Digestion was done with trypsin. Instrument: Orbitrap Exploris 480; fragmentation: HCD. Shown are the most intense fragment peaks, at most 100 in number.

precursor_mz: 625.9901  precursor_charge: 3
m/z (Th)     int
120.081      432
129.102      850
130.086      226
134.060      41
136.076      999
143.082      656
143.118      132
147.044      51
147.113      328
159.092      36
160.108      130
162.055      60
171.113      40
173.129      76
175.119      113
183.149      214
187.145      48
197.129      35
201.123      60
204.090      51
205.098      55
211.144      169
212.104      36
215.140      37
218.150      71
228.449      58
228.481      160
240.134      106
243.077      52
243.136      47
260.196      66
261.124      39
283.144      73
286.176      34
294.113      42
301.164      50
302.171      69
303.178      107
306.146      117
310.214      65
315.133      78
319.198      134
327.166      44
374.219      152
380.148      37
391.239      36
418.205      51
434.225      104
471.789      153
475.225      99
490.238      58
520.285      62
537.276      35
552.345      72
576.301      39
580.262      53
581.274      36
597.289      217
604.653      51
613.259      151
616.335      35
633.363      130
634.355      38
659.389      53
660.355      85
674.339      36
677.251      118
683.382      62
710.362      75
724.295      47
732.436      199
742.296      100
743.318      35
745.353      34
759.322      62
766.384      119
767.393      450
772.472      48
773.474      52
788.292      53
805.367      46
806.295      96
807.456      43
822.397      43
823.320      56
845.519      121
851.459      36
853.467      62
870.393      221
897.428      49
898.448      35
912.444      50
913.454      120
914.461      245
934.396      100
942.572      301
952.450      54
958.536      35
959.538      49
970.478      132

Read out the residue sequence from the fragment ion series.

The precursor sits at m/z 625.9901 with charge 3+, so the neutral mass is 1874.948 Da.

Series: y; read from: C-terminus; start: water plus a proton (19.018):
y1 147.113: +128.095 = K
y2 260.196: +113.083 = L/I
y3 391.239: +131.043 = M
y4 520.285: +129.046 = E
y5 633.363: +113.078 = L/I
y6 732.436: +99.073 = V
y7 845.519: +113.083 = L/I
y8 942.572: +97.053 = P
MH+ - last y ion: 933.38 = an open gap

The b series is read from the N-terminus and starts from a proton (1.007):
b? 677.251: +676.244 = an open gap
b? 806.295: +129.044 = E
b? 934.396: +128.101 = K

These steps get as far as <gap 676.244>EKPLVLEMLK, leaving the gaps open. I and L are not distinguished.

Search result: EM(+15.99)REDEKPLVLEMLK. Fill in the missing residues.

676.244 = EM(+15.99)RED (calculated 676.249)
Calculated mass 1874.948 Da; observed 1874.948 Da.

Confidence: near certain, 99%
Explained peaks: 129.102 -> y1-H2O, 130.086 -> y1-NH3, 147.113 -> y1, 260.196 -> y2, 391.239 -> y3, 471.789 -> y8++, 520.285 -> y4, 613.259 -> b5-CH4SO, 616.335 -> y5-NH3, 633.363 -> y5, 677.251 -> b5, 732.436 -> y6, 788.292 -> b6-H2O, 806.295 -> b6, 845.519 -> y7, 870.393 -> b7-CH4SO, 934.396 -> b7, 942.572 -> y8